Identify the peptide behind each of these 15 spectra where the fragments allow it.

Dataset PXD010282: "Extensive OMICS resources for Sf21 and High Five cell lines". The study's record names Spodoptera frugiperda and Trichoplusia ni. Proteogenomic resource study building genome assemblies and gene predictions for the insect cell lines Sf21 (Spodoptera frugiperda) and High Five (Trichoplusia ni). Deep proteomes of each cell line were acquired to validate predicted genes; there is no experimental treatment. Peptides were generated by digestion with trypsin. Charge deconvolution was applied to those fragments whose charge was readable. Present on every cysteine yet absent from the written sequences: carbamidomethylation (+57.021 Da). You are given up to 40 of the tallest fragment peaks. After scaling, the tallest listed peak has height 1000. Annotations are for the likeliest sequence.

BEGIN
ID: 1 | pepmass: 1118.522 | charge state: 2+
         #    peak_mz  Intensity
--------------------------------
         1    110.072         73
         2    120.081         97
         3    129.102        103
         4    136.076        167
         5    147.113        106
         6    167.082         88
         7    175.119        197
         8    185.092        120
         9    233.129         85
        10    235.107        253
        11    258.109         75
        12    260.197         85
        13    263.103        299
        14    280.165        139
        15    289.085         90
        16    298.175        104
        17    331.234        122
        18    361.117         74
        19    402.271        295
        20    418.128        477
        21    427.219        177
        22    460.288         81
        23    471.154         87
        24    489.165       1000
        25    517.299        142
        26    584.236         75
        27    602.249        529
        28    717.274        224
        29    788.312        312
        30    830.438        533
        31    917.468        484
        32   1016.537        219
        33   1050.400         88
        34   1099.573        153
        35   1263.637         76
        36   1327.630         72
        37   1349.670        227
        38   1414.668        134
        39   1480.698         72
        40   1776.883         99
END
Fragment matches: {"175.119": "y1+ +R", "460.288": "y4+ +TLA", "830.438": "y8+", "917.468": "y9+ +S", "1016.537": "y10+ +V", "263.103": "b2+ +DF", "1099.573": "y11-CH4SO+", "1349.670": "y13-CH4SO+", "235.107": "a2+", "280.165": "internal-PSL-H2O", "298.175": "internal-PSL", "427.219": "internal-PSLE", "120.081": "Imm-F", "136.076": "Imm-Y"}
Plausible peptides:
1. DFMPSLESYM[+15.9949]VSPGSETLAR selected as M+3	0.75
2. DFM[+15.9949]PSLESYMVSPGSETLAR selected as M+3	0.10
3. other	0.15

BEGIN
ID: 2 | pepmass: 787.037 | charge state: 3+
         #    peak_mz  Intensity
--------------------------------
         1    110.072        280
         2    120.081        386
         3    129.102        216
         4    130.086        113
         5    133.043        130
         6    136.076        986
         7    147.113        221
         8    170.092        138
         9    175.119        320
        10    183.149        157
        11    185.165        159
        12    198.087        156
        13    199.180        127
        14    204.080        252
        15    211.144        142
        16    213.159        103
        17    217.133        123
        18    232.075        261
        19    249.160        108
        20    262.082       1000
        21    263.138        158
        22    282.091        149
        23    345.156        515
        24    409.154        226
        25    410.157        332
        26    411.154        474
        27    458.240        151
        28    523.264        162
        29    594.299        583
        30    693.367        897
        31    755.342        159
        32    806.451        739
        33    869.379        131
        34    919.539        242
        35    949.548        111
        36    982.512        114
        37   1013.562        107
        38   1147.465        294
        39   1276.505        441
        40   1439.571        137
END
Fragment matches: {"175.119": "y1+ +R", "523.264": "y4+ +NSF", "594.299": "y5+ +A", "693.367": "y6+ +V", "806.451": "y7+ +I", "919.539": "y8+ +L", "232.075": "b2+ +CA", "345.156": "b3+ +I", "869.379": "b7+", "1147.465": "b9+ +YD", "1276.505": "b10+ +E", "1439.571": "b11+ +Y", "133.043": "a1+", "204.080": "a2+", "185.165": "internal-IV-CO", "213.159": "internal-IV", "263.138": "internal-VY", "110.072": "Imm-H", "120.081": "Imm-F", "136.076": "Imm-Y"}
Plausible peptides:
1. CAICQHVYDEYLIVANSFR selected as M+1	0.99

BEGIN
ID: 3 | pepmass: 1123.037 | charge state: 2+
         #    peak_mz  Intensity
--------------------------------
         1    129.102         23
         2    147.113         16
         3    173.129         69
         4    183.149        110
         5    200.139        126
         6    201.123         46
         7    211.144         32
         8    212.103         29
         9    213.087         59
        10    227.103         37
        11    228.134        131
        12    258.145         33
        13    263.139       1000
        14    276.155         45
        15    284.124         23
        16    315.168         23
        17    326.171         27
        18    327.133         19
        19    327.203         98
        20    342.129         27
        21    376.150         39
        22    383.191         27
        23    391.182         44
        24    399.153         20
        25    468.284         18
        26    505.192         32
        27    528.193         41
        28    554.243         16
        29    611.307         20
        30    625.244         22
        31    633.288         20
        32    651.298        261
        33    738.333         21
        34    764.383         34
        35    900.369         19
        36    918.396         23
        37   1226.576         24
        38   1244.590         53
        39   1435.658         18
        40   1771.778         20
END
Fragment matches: {"147.113": "y1+ +K", "276.155": "y2+ +E", "391.182": "y3+ +D", "554.243": "y4+ +Y", "651.298": "y5+ +P", "764.383": "y6+ +L", "1435.658": "y12+", "201.123": "b2+ +SL", "315.168": "b3+ +N", "129.102": "y1-H2O+", "258.145": "y2-H2O+", "633.288": "y5-H2O+", "173.129": "a2+", "326.171": "internal-PDL", "327.133": "internal-NPD", "376.150": "internal-PYD", "383.191": "internal-PDLG", "505.192": "internal-PYDE", "611.307": "internal-PDLGID"}
Plausible peptides:
1. SLNPDLGIDEQADLLPYDEK	0.90

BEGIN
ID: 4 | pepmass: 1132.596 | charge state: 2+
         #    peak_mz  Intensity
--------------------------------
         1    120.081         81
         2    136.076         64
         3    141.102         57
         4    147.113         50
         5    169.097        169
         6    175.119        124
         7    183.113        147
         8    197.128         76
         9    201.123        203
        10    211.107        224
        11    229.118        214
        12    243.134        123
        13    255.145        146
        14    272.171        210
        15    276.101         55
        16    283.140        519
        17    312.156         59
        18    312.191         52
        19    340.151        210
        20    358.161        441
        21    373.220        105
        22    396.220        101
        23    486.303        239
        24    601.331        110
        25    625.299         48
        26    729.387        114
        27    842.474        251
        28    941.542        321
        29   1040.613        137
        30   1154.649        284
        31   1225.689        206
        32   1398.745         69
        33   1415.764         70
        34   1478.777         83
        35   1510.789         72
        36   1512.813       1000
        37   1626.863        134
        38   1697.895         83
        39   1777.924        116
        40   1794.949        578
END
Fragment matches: {"175.119": "y1+ +R", "272.171": "y2+ +P", "373.220": "y3+ +T", "486.303": "y4+ +L", "601.331": "y5+ +D", "729.387": "y6+ +Q", "842.474": "y7+ +L", "941.542": "y8+ +V", "1040.613": "y9+ +V", "1154.649": "y10+ +N", "1225.689": "y11+ +A", "229.118": "b2+ +EV", "358.161": "b3+ +E", "255.145": "y2-NH3+", "211.107": "b2-H2O+", "340.151": "b3-H2O+", "201.123": "a2+", "141.102": "internal-PA-CO", "169.097": "internal-PA", "243.134": "internal-EL", "312.191": "internal-LTP"}
Plausible peptides:
1. EVELPAN[+0.9840]PWANVVLQDLTPR selected as M+2	0.90

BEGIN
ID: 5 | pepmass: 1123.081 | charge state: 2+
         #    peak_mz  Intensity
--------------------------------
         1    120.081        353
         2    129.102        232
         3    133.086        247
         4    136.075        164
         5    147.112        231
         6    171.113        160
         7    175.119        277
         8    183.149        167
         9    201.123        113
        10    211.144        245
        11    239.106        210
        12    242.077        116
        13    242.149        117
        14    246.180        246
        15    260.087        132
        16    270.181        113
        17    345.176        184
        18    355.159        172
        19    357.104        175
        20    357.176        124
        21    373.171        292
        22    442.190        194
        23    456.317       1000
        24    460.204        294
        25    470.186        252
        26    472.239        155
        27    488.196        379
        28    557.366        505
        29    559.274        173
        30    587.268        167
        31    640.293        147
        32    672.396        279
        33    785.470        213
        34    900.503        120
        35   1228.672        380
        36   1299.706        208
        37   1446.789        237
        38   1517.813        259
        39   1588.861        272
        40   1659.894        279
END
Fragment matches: {"147.112": "y1+ +K", "246.180": "y2+ +V", "456.317": "y4+ +PI", "557.366": "y5+ +T", "672.396": "y6+ +D", "785.470": "y7+ +I", "900.503": "y8+ +D", "1228.672": "y11+ +SLQ", "1299.706": "y12+ +A", "1446.789": "y13+ +F", "1517.813": "y14+ +A", "1588.861": "y15+ +A", "1659.894": "y16+ +A", "129.102": "y1-H2O+", "357.104": "b4-NH3+", "470.186": "b5-NH3+", "640.293": "b7-NH3+", "171.113": "internal-GL", "183.149": "internal-PI-CO", "201.123": "internal-SL", "211.144": "internal-PI", "242.149": "internal-LQ", "270.181": "internal-GLV", "357.176": "internal-LQD", "120.081": "Imm-F"}
Plausible peptides:
1. DNSGLVAAAFASLQDIDTPIVK	0.90

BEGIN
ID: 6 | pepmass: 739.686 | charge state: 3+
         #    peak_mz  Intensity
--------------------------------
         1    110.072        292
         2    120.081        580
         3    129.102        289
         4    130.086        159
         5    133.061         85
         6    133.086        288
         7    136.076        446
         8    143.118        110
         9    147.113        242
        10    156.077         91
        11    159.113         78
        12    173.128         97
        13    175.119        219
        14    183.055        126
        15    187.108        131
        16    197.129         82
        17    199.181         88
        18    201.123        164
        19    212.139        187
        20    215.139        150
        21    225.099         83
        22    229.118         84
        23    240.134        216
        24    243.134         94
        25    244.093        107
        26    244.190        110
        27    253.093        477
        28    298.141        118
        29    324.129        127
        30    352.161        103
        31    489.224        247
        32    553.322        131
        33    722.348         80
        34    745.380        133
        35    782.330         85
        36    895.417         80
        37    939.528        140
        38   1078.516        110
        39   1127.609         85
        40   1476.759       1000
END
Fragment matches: {"175.119": "y1+ +R", "489.224": "y4+ +PCG", "745.380": "y6+ +QK", "1078.516": "y9+ +FAD", "253.093": "b2+ +DH", "352.161": "b3+ +V", "782.330": "b7+", "895.417": "b8+ +L", "225.099": "a2+", "110.072": "Imm-H", "120.081": "Imm-F"}
Plausible peptides:
1. DHVSVEDLLEFADQKPCGR selected as M+2	0.90

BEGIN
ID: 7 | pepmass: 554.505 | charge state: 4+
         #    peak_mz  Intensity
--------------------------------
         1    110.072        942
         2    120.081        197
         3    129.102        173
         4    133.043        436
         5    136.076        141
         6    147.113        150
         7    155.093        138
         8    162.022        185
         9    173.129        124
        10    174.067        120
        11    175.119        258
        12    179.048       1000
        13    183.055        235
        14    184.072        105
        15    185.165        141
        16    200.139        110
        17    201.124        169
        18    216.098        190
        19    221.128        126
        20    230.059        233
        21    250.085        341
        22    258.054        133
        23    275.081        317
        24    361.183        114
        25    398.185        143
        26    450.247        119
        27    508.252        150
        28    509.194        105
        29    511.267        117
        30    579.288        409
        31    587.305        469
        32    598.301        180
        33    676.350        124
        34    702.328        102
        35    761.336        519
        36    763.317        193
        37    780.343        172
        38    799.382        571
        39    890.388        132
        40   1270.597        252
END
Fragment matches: {"175.119": "y1+ +R", "450.247": "y3+ +FQ", "587.305": "y4+ +H", "702.328": "y5+ +D", "799.382": "y6+ +P", "1270.597": "y11+", "275.081": "b2+ +CN", "258.054": "b2-NH3+", "133.043": "a1+", "216.098": "internal-SGA", "110.072": "Imm-H", "120.081": "Imm-F"}
Plausible peptides:
1. CNVSGAAFHPTAAMPDHFQR selected as M+1	0.90

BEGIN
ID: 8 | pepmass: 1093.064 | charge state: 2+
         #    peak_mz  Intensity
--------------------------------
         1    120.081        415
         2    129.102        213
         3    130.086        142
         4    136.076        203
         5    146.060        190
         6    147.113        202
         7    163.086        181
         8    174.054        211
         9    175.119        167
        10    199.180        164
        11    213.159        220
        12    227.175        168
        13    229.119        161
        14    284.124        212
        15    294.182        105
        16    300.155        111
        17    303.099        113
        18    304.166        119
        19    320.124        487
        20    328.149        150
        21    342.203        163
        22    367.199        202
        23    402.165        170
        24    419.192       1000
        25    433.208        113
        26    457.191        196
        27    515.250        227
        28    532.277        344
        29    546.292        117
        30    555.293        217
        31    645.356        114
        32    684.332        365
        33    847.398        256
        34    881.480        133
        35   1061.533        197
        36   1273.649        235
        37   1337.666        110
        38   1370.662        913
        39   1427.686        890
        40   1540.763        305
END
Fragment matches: {"147.113": "y1+ +K", "294.182": "y2+ +F", "555.293": "y5+ +GGF", "684.332": "y6+ +E", "847.398": "y7+ +Y", "1061.533": "y9+ +TL", "1370.662": "y12+ +PPD", "1427.686": "y13+ +G", "1540.763": "y14+ +I", "320.124": "b2+ +W[+3.9949]E", "419.192": "b3+ +V", "532.277": "b4+ +L", "645.356": "b5+ +I", "129.102": "y1-H2O+", "130.086": "y1-NH3+", "163.086": "a1+", "199.180": "internal-LI-CO", "213.159": "internal-VL", "227.175": "internal-LI", "229.119": "internal-EV", "342.203": "internal-EVL", "120.081": "Imm-F", "136.076": "Imm-Y"}
Plausible peptides:
1. W[+3.9949]EVLIIGPPDTLYEGGFFK	0.90

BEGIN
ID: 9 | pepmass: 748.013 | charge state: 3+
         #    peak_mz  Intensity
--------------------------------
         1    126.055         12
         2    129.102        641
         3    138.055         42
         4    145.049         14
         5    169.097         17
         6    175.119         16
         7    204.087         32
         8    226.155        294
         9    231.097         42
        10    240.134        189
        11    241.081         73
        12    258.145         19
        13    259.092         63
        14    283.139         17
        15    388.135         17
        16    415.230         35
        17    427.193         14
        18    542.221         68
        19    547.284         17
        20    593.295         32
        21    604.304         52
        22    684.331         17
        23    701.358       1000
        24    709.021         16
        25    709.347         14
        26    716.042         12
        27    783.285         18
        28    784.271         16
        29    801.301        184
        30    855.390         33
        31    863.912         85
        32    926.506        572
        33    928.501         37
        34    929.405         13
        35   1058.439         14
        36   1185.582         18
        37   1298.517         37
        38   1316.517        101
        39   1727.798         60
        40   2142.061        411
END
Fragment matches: {"175.119": "y1+ +R", "547.284": "y5+", "604.304": "y6+ +G", "701.358": "y7+ +P", "415.230": "y8++ +K", "926.506": "y9+ +P", "1185.582": "y12+ +GSD", "593.295": "y12++", "259.092": "b2+ +EE", "388.135": "b3+ +E", "855.390": "b8+", "1316.517": "b13+", "241.081": "b2-H2O+", "1298.517": "b13-H2O+", "231.097": "a2+", "169.097": "internal-PA", "226.155": "internal-KP", "240.134": "internal-EK-H2O", "258.145": "internal-EK", "283.139": "internal-PAN", "427.193": "internal-PANGS", "542.221": "internal-PANGSN[+0.9840]"}
Plausible peptides:
1. EEEKPANGSN[+0.9840]GSDPKPGPSTSR	0.80
2. EEEKPAN[+0.9840]GSNGSDPKPGPSTSR	0.10

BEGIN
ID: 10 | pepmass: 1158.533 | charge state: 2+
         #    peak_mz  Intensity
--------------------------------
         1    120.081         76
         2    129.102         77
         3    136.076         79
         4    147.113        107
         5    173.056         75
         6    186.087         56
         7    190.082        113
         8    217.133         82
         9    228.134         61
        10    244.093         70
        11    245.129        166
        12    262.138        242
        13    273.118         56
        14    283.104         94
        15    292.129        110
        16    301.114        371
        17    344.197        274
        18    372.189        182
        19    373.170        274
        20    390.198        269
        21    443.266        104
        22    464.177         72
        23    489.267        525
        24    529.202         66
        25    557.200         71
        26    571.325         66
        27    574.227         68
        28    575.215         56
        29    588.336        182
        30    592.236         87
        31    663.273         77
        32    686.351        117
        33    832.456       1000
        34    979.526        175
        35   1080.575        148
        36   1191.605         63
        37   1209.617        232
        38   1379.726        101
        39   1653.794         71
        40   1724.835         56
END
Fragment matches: {"147.113": "y1+ +K", "262.138": "y2+ +D", "390.198": "y3+ +Q", "489.267": "y4+ +V", "588.336": "y5+ +V", "832.456": "y7+ +PF", "979.526": "y8+ +F", "1080.575": "y9+ +T", "1209.617": "y10+ +E", "1379.726": "y12+ +GI", "1653.794": "y14+ +CN", "1724.835": "y15+ +A", "173.056": "b2+ +N[+0.9840]G", "301.114": "b3+ +Q", "464.177": "b4+ +Y", "592.236": "b6+ +GA", "663.273": "b7+ +A", "129.102": "y1-H2O+", "372.189": "y3-H2O+", "373.170": "y3-NH3+", "1191.605": "y10-H2O+", "283.104": "b3-H2O+", "574.227": "b6-H2O+", "575.215": "b6-NH3+", "273.118": "a3+", "186.087": "internal-GQ", "217.133": "internal-FP-CO", "228.134": "internal-VQ", "244.093": "internal-QD", "245.129": "internal-FP", "292.129": "internal-QY", "344.197": "internal-PFV", "443.266": "internal-PFVV", "571.325": "internal-PFVVQ", "686.351": "internal-PFVVQD", "120.081": "Imm-F", "136.076": "Imm-Y"}
Plausible peptides:
1. N[+0.9840]GQYGAACNGIETFPFVVQDK	0.98

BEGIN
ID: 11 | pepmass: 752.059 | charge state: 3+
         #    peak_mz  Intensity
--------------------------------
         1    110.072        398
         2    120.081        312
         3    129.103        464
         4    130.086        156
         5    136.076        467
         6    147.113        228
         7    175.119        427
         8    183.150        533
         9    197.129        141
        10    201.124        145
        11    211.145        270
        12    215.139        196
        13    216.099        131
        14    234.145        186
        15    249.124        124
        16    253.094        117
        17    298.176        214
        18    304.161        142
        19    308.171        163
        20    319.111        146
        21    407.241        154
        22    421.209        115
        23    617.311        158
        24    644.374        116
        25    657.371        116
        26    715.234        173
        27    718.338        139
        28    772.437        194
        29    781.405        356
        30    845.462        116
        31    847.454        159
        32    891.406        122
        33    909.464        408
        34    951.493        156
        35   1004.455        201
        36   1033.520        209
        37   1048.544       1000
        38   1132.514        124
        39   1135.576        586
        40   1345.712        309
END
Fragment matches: {"175.119": "y1+ +R", "304.161": "y2+ +E", "644.374": "y5+ +QLV", "772.437": "y6+ +Q", "1048.544": "y8+ +P[+15.9949]Y", "1135.576": "y9+ +S", "1345.712": "y11+ +PL", "308.171": "b3+ +LGH", "407.241": "b4+ +V", "781.405": "b8+", "909.464": "b9+ +Q", "845.462": "b9-CH4SO+", "183.150": "internal-PL-CO", "201.124": "internal-LS", "211.145": "internal-PL", "298.176": "internal-PLS", "110.072": "Imm-H", "136.076": "Imm-Y"}
Plausible peptides:
1. LGHVVM[+15.9949]GAQPLSP[+15.9949]YQQLVER	0.55
2. other	0.45

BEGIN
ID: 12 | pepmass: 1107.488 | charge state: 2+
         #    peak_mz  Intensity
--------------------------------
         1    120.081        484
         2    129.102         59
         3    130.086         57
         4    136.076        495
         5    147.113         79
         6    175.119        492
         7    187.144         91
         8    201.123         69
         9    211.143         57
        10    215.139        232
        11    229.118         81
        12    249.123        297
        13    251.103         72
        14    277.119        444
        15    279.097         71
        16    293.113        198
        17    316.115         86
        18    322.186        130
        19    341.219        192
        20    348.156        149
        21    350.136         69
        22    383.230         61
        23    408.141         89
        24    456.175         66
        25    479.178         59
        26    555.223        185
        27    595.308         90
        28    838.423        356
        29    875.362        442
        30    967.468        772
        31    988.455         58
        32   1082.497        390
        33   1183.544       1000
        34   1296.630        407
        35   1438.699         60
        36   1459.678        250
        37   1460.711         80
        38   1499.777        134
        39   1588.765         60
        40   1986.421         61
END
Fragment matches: {"175.119": "y1+ +R", "322.186": "y2+ +F", "595.308": "y4+ +CI", "838.423": "y7+ +GSV", "967.468": "y8+ +E", "1082.497": "y9+ +N[+0.9840]", "1183.544": "y10+ +T", "1296.630": "y11+ +I", "1459.678": "y12+ +Y", "277.119": "b2+ +FE", "348.156": "b3+ +A", "249.123": "a2+", "187.144": "internal-IT-CO", "215.139": "internal-IT", "251.103": "internal-DY-CO", "279.097": "internal-DY", "293.113": "internal-YE", "316.115": "internal-EAD", "350.136": "internal-ADY", "408.141": "internal-DYE", "456.175": "internal-YEY", "479.178": "internal-EADY", "120.081": "Imm-F", "136.076": "Imm-Y"}
Plausible peptides:
1. FEADYEYITN[+0.9840]EGSVCIFR	0.99

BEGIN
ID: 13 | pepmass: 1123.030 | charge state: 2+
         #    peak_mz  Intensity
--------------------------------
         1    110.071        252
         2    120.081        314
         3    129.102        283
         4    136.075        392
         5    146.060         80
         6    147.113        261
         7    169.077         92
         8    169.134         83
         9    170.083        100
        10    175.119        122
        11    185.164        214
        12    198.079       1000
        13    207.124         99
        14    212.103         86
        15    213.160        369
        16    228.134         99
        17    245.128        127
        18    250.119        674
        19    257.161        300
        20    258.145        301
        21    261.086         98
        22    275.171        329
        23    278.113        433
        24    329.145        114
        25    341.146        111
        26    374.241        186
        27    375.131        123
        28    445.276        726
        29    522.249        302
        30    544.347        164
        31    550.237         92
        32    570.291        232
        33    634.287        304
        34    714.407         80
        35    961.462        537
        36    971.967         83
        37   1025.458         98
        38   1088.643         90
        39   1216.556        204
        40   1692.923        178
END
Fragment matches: {"147.113": "y1+ +K", "275.171": "y2+ +Q", "374.241": "y3+ +V", "445.276": "y4+ +A", "544.347": "y5+ +V", "278.113": "b2+ +NY", "129.102": "y1-H2O+", "257.161": "y2-H2O+", "258.145": "y2-NH3+", "261.086": "b2-NH3+", "375.131": "b3-NH3+", "250.119": "a2+", "185.164": "internal-LV-CO", "213.160": "internal-LV", "228.134": "internal-VQ", "120.081": "Imm-F", "136.075": "Imm-Y"}
Plausible peptides:
1. NYNGDDDFDVTSLELVAVQK selected as M+3	0.70
2. NYN[+0.9840]GDDDFDVTSLELVAVQK selected as M+2	0.20

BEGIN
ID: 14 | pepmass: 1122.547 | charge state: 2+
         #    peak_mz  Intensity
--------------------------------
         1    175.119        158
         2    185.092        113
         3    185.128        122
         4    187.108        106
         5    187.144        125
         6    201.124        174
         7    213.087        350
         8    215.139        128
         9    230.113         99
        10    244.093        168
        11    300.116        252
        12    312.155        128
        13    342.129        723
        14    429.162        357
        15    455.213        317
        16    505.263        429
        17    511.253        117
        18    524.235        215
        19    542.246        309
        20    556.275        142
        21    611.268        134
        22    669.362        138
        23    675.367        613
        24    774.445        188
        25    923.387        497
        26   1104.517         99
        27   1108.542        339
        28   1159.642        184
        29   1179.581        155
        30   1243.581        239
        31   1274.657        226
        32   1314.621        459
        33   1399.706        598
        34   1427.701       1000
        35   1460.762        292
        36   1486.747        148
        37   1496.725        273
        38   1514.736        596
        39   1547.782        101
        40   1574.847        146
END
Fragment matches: {"1243.581": "b11+", "1314.621": "b12+ +A", "1427.701": "b13+ +I", "1514.736": "b14+ +S", "1496.725": "b14-H2O+", "1399.706": "a13+", "1486.747": "a14+", "342.129": "internal-PDE", "429.162": "internal-SPDE", "455.213": "internal-PDEL", "542.246": "internal-PDELS"}
Plausible peptides:
1. TDAEAVLREEEAISPDELSVA	0.60
2. other	0.40

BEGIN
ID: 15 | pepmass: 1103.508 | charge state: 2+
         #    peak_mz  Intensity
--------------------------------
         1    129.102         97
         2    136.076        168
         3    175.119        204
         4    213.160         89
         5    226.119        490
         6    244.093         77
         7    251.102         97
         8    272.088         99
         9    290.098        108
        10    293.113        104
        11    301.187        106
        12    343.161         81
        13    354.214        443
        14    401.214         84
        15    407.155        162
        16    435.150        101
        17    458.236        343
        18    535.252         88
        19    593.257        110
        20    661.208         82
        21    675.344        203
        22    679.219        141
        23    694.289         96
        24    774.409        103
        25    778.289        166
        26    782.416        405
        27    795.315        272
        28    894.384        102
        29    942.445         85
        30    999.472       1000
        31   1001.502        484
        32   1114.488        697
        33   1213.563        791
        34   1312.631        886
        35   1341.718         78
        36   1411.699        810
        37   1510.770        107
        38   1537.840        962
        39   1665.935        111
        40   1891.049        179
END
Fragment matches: {"175.119": "y1+ +R", "401.214": "y3+ +PE", "458.236": "y4+ +G", "782.416": "y7+ +PQV", "942.445": "y8+ +C", "999.472": "y9+ +G", "1114.488": "y10+ +D", "1213.563": "y11+ +V", "1312.631": "y12+ +V", "1411.699": "y13+ +V", "1510.770": "y14+ +V", "290.098": "b3+ +SDS", "795.315": "b7+", "894.384": "b8+ +V", "272.088": "b3-H2O+", "435.150": "b4-H2O+", "679.219": "b6-NH3+", "778.289": "b7-NH3+", "226.119": "internal-PQ", "244.093": "internal-EN", "251.102": "internal-SY", "293.113": "internal-YE", "343.161": "internal-ENV", "407.155": "internal-YEN", "136.076": "Imm-Y"}
Plausible peptides:
1. SDSYENVVVVDGCPQVGPER	0.99